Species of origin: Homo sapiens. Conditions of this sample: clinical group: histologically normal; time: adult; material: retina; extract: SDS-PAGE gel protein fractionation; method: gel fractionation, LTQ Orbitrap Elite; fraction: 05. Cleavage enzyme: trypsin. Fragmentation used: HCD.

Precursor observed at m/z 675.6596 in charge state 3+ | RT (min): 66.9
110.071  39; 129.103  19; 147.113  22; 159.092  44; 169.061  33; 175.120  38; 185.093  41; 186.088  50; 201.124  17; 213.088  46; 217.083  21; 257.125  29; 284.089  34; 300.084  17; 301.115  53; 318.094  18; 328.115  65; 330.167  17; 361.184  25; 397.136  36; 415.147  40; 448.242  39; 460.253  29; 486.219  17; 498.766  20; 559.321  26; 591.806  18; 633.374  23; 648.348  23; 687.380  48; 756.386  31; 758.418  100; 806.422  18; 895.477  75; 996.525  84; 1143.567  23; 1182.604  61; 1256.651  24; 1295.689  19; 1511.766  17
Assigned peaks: y1 +R at 175.120, y3 +GE at 361.184, y4 +V at 460.253, y5 +V at 559.321, y6 +Q at 687.380, y7 +A at 758.418, y8 +H at 895.477, y8^2 at 448.242, y9 +T at 996.525, y9^2 at 498.766, y10 +W at 1182.604, y10^2 at 591.806, y11 +L at 1295.689, y11^2 at 648.348, y13 +SE at 1511.766, y13^2 at 756.386, b2 +PD at 213.088, b3 +D at 328.115, b4 +S at 415.147, b4-H2O at 397.136, a2 at 185.093, int SE at 217.083, int DDS-H2O at 300.084, int DDS at 318.094, int SEL at 330.167, imm H at 110.071, imm W at 159.092
Putative peptide: PDDSVSELWTHAQVVGER, 99%
Modifications: none | Formula: C87H133N25O31 | Precursor error: -1.5 ppm | Share of listed intensity explained: 74% | Backbone bonds with an ion: 14 of 17 | Protein: Retinol-binding protein 3 (RBP3, P10745) | Species: Homo sapiens